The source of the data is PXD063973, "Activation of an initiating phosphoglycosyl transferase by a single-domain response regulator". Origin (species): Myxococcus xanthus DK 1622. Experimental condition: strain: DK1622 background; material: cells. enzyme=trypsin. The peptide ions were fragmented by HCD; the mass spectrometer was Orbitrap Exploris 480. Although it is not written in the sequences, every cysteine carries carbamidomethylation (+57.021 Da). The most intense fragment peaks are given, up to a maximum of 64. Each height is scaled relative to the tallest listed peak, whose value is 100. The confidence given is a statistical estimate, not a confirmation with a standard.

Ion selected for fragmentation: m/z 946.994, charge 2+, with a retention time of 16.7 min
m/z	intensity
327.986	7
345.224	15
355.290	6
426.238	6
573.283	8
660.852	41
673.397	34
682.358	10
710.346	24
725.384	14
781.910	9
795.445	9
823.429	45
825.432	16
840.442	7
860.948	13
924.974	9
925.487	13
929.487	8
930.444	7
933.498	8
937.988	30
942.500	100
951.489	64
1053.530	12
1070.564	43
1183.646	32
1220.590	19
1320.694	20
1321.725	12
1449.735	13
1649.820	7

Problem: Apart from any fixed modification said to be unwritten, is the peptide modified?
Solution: No, there is none to report.

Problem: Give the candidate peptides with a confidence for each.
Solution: TAASLEHLQPGDKAELGR, 0.99

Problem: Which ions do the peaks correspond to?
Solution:
- y3, 345.22
- y6, 673.40
- y9, 942.50
- y10, 1070.56
- y11, 1183.65
- y12, 1320.69
- y12^2, 660.85
- y13, 1449.74
- y13^2, 725.38
- y14^2, 781.91
- y15^2, 825.43
- y16^2, 860.95
- b6, 573.28
- b7, 710.35
- b8, 823.43
- b9, 951.49
- b12, 1220.59
- y10-NH3, 1053.53
- b5-H2O, 426.24
- parent-H2O^2, 937.99

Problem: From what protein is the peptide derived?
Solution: Heat shock protein 70 family protein (MXAN_5323, Q1D1K0), residues 779 to 796.

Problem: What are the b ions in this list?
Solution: b6, b7, b8, b9 and b12.

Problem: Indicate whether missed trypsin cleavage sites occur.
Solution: 1, located after K13.

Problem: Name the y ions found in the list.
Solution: y3, y6, y9, y10, y11, y12, y13, y14, y15 and y16.